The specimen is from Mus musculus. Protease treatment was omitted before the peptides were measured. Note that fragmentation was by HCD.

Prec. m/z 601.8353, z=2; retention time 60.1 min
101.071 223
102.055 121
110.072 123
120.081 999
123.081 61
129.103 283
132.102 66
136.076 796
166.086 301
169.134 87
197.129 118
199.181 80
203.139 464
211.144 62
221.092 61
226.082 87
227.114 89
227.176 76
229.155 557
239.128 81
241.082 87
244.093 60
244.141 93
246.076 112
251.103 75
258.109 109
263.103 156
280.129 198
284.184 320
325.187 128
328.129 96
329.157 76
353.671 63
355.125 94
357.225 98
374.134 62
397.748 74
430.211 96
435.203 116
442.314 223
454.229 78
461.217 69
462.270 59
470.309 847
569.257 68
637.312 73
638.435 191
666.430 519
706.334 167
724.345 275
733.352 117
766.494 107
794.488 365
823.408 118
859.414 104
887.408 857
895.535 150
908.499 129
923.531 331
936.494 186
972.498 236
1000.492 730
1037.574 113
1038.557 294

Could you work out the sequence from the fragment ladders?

Given a precursor m/z of 601.8353 and a charge of 2+, the neutral mass equals 1201.656 Da.

y ladder, starting at 19.018 for water plus a proton, read from the C-terminus:
y1 166.086: +147.068 = F
y2 280.129: +114.043 = N
y? 733.352: +453.223 = an open gap
From the end of the y ladder to the whole peptide (MH+): 469.31 = an open gap

b-ion series, N-terminus onward, starting at 1.007 (a proton):
b2 244.141: +243.134 = a gap that may be D + K, or R + S (this step gives no order)
b3 357.225: +113.084 = L/I
b4 470.309: +113.084 = L/I
b6 666.430: +196.121 = a gap that may be P + V (this step gives no order)
b7 794.488: +128.058 = Q
b8 923.531: +129.043 = E
b9 1037.574: +114.043 = N
From: last b ion; to: whole peptide (MH+ - H2O); difference: 147.08 = F

Reading, N- to C-terminus: [243.134 Da]LL[196.121 Da]QENF (unresolved stretches are given as masses). L stands for leucine or isoleucine, which have the same mass.

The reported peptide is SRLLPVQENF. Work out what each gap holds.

243.134 = SR (calculated 243.133)
196.121 = PV (calculated 196.121)
Peptide mass: 1201.646 Da (calculated).

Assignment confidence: very strong, 99%
What each peak is:
immonium F 120.081
b4 470.309
b6 666.430
b7 794.488
b8 923.531
b5++ 284.184
y1 166.086
a4 442.314
immonium Q 101.071
y2 280.129
a6 638.435
y2-NH3 263.103
a8 895.535
int(PVQ) 325.187
immonium E 102.055
y6 733.352
b9 1037.574
a7 766.494
b3 357.225
b2 244.141
b2-NH3 227.114
int(PVQE) 454.229
b7++ 397.748
b8++ 462.270